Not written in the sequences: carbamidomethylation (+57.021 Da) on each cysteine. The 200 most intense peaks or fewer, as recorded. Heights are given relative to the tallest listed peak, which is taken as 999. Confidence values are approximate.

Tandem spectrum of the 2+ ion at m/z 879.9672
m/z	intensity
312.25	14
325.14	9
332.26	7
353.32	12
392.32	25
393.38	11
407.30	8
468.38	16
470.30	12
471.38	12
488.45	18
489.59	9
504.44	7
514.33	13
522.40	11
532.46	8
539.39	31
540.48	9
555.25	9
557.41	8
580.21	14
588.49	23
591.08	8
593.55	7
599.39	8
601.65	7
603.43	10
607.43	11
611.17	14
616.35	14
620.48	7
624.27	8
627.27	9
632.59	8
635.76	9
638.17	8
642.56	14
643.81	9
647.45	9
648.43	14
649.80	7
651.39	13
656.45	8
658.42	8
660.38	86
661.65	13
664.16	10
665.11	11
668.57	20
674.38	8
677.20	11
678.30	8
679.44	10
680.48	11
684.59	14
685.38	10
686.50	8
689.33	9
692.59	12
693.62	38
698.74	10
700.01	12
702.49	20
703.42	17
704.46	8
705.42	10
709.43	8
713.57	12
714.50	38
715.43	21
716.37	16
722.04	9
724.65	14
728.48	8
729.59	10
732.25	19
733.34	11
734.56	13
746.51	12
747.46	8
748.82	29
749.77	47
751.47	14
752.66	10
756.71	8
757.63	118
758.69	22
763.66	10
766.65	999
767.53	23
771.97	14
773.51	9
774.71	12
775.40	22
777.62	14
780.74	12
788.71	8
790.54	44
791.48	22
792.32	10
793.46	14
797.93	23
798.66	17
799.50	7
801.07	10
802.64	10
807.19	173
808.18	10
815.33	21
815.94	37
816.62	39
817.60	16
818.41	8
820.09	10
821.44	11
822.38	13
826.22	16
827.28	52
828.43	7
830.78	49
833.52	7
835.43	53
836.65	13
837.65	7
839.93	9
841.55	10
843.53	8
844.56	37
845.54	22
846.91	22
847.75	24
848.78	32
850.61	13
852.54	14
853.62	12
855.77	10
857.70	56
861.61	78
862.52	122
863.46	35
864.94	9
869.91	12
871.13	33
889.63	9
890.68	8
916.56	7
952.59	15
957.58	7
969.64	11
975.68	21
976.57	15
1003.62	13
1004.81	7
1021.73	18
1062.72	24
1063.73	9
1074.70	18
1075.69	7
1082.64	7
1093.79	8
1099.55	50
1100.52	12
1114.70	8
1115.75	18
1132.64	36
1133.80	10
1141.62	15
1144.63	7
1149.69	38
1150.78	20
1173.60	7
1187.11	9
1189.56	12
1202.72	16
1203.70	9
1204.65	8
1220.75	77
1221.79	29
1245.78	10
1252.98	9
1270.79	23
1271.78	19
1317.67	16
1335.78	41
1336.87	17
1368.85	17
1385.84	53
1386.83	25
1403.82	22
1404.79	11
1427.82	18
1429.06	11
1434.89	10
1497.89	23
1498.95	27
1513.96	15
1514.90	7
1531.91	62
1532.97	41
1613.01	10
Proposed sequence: VKPVDASSLSDRIEDK (99%)
Mods: none; Intensity explained: 47%; Protein: Uncharacterized lipoprotein YcdA (ycdA, O34538); Peptide ends: one end was not made by the enzyme; Order not shown by the fragments: V1-K2, P3-V4, R12-E14
Peak labels:
660.38 → y5
775.40 → y6
862.52 → y7
975.68 → y8
1062.72 → y9
1149.69 → y10
1220.75 → y11
1335.78 → y12
668.57 → y12^2+
1531.91 → y14
766.65 → y14^2+
539.39 → b5
1099.55 → b11
1497.89 → b14
807.19 → b15^2+
844.56 → y7-H2O
1132.64 → y10-NH3
757.63 → y14-H2O^2+ or y6-H2O
871.13 → parent-H2O^2+
540.48 → b5 isotope
863.46 → y7 isotope
976.57 → y8 isotope
1063.73 → y9 isotope
1100.52 → b11 isotope
1133.80 → y10-NH3 isotope
1150.78 → y10 isotope
1221.79 → y11 isotope
1336.87 → y12 isotope
1532.97 → y14 isotope

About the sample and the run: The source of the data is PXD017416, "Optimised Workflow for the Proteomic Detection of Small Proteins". This one is from Bacillus subtilis subsp. subtilis str. 168. Digestion protease: trypsin. Fragmentation used: CID. Fragment tolerance: 0.5 m/z.